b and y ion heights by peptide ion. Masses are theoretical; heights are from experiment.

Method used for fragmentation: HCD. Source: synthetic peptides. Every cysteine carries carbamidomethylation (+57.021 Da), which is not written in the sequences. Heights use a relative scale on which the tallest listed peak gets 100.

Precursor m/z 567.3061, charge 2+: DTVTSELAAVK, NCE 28
818.46: 100 (y8)
717.41: 40 (y7)
917.53: 30 (y9)
217.08: 25 (b2)
630.38: 9 (y6)
417.20: 8 (b4)
316.15: 7 (b3)
317.22: 6 (y3)
388.26: 6 (y4)
459.27: 6 (y9++)
501.34: 6 (y5)
147.11: 5 (y1)
246.18: 3 (y2)
409.73: 2 (y8++)

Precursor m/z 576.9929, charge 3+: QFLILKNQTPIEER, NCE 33
643.34: 100 (y5)
744.39: 27 (y6)
872.45: 24 (y7)
322.17: 15 (y5++)
546.29: 15 (y4)
175.12: 14 (y1)
304.16: 14 (y2)
389.22: 11 (b3)
433.20: 11 (y3)
557.80: 9 (y9++)
276.13: 7 (b2)
1114.59: 6 (y9)
614.34: 5 (y10++)
502.30: 4 (b4)
1227.67: 3 (y10)

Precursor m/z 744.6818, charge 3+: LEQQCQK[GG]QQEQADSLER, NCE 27
690.34: 100 (y6)
818.40: 93 (y7)
947.44: 78 (y8)
619.30: 63 (y5)
1075.50: 54 (y9)
243.13: 53 (b2)
504.28: 46 (y4)
867.40: 45 (y13++)
371.19: 37 (b3)
723.35: 36 (y11++)
787.34: 36 (b6)
995.46: 26 (y15++)
499.25: 24 (b4)
659.28: 23 (b5)
1203.56: 23 (y10)
931.43: 21 (y14++)
1029.48: 17 (b7)
175.12: 16 (y1)
304.16: 14 (y2)
579.27: 14 (b8++)
707.82: 14 (b10++)
602.28: 11 (y10++)
643.30: 11 (b9++)
417.25: 9 (y3)
1157.54: 9 (b8)
515.24: 8 (b7++)
538.25: 8 (y9++)
1059.98: 7 (y16++)
771.85: 6 (b11++)
409.70: 5 (y7++)
807.37: 4 (b12++)
1445.70: 4 (y11)
474.23: 3 (y8++)
1285.60: 3 (b9)
864.88: 2 (b13++)
1414.64: 2 (b10)
908.40: 1 (b14++)
1573.76: 1 (y12)

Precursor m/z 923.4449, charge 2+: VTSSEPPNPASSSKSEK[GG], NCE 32
671.83: 100 (y12++)
1342.66: 51 (y12)
1034.51: 32 (y9)
866.42: 15 (y7)
1245.61: 13 (y11)
261.16: 9 (y1)
201.12: 7 (b2)
477.23: 7 (y3)
779.39: 6 (y6)
1148.55: 5 (y10)
504.23: 3 (b5)
812.38: 3 (b8)
937.46: 3 (y8)
517.76: 2 (y9++)
605.33: 2 (y4)
692.36: 2 (y5)
375.19: 1 (b4)
601.28: 1 (b6)

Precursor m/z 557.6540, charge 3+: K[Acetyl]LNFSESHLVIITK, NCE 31
694.38: 100 (y12++)
248.16: 42 (y2)
637.36: 34 (y11++)
750.92: 31 (y13++)
563.83: 29 (y10++)
284.20: 28 (b2)
1126.65: 25 (y10)
147.11: 24 (y1)
549.78: 18 (b9++)
686.48: 17 (y6)
474.33: 16 (y4)
573.40: 16 (y5)
910.57: 16 (y8)
361.24: 15 (y3)
398.24: 14 (b3)
493.24: 14 (b8++)
455.79: 13 (y8++)
599.32: 12 (b10++)
823.54: 12 (y7)
1039.61: 8 (y9)
412.27: 7 (y7++)
545.31: 6 (b4)
655.86: 6 (b11++)
1197.63: 6 (b10)
520.31: 5 (y9++)
1273.72: 3 (y11)
632.34: 2 (b5)

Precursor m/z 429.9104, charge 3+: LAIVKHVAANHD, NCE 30
185.13: 100 (b2)
552.30: 99 (y10++)
587.82: 99 (y11++)
763.35: 82 (y7)
382.18: 66 (y7++)
495.76: 62 (y9++)
527.22: 60 (y5)
271.10: 54 (y2)
134.04: 52 (y1)
446.23: 43 (y8++)
626.29: 38 (y6)
891.44: 24 (y8)
298.21: 23 (b3)
385.15: 17 (y3)
456.18: 17 (y4)

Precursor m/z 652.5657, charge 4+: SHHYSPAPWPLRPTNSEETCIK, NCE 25
772.89: 100 (y13++)
609.97: 38 (y15+++)
610.30: 38 (b16+++)
780.34: 35 (b7)
914.95: 33 (b16++)
914.46: 30 (y15++)
439.20: 21 (b8++)
390.67: 17 (b7++)
515.60: 12 (y13+++)
865.93: 10 (y14++)
532.24: 8 (b9++)
355.16: 7 (b6++)
612.25: 7 (b5)
724.36: 3 (y12++)
362.16: 2 (b3)
521.28: 2 (y4)
525.22: 2 (b4)
543.28: 2 (b14+++)
650.32: 2 (y5)
763.89: 2 (b13++)
1063.47: 2 (b9)
225.10: 1 (b2)
306.63: 1 (b5++)
666.00: 1 (y17+++)

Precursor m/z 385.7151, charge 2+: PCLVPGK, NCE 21
301.19: 100 (y3)
673.37: 55 (y6)
470.24: 42 (b4)
258.09: 40 (b2)
371.17: 34 (b3)
513.34: 31 (y5)
147.11: 17 (y1)
204.13: 15 (y2)
400.26: 13 (y4)
624.32: 12 (b6)
567.30: 5 (b5)
337.19: 4 (y6++)